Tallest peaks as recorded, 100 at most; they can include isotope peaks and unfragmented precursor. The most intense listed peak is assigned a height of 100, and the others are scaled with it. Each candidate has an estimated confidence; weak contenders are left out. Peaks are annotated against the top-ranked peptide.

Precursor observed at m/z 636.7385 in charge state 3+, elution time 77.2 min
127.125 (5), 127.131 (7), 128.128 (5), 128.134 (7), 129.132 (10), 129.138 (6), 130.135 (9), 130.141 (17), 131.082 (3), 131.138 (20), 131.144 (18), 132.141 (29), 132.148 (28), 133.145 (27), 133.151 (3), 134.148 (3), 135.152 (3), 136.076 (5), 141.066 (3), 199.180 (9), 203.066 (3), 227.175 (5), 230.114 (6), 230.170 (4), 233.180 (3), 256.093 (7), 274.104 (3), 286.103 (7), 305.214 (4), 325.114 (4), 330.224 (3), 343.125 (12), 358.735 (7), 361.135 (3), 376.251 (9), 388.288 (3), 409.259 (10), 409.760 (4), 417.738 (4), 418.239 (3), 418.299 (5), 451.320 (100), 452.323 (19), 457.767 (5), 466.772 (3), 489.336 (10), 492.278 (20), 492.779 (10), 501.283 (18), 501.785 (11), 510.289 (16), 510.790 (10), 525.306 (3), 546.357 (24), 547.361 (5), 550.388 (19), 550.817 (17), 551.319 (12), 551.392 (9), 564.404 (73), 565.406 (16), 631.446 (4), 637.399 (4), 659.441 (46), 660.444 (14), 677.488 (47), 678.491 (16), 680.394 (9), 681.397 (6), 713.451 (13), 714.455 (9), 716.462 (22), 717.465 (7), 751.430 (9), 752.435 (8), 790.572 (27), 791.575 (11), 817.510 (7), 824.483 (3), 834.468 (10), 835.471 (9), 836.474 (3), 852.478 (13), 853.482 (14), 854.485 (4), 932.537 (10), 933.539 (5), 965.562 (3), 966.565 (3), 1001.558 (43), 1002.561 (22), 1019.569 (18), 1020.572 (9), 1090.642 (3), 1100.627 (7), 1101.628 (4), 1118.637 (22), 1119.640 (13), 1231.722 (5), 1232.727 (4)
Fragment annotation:
451.320,y1 +K[TMTpro]
564.404,y2 +I
677.488,y3 +L
790.572,y4 +I
376.251,b1 +[TMTpro]-A
489.336,b2 +L
546.357,b3 +G
659.441,b4 +I
716.462,b5 +G
817.510,b6 +T
932.537,b7 +D
1019.569,b8 +S
1118.637,b9 +V
1231.722,b10 +I
1001.558,b8-H2O
1100.627,b9-H2O
631.446,a4
1090.642,a9
199.180,internal IL-CO
203.066,internal DS
227.175,internal IL
256.093,internal GTD-H2O
274.104,internal GTD
361.135,internal GTDS
305.214,whole tag
127.125,reporter ion
127.131,reporter ion
128.128,reporter ion
128.134,reporter ion
129.132,reporter ion
129.138,reporter ion
130.135,reporter ion
130.141,reporter ion
131.138,reporter ion
131.144,reporter ion
132.141,reporter ion
132.148,reporter ion
133.145,reporter ion
133.151,reporter ion
134.148,reporter ion
135.152,reporter ion
452.323,y1 iso1
547.361,b3 iso1
565.406,y2 iso1
660.444,b4 iso1
678.491,y3 iso1
717.465,b5 iso1
791.575,y4 iso1
933.539,b7 iso1
1002.561,b8-H2O iso1
1020.572,b8 iso1
1101.628,b9-H2O iso1
1119.640,b9 iso1
1232.727,b10 iso1
Interpretation: [TMTpro]-ALGIGTDSVILIK[TMTpro] (99%)
Formula: C75[13C]14H156N16[15N]4O24
Precursor error: -0.8 ppm
Share of listed intensity explained: 70%
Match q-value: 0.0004
Protein's organism: Mus musculus
Measured neutral mass: 1907.194 Da
Order not fixed by the main ion series: none

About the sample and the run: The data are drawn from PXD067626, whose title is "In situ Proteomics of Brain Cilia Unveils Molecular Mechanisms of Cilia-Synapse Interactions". This one is from Mus musculus. The sample: extract: streptavidin-enriched biotinylated proteins; fraction: fraction 10. The proteins underwent trypsin digestion. MS2 fragmentation method: HCD.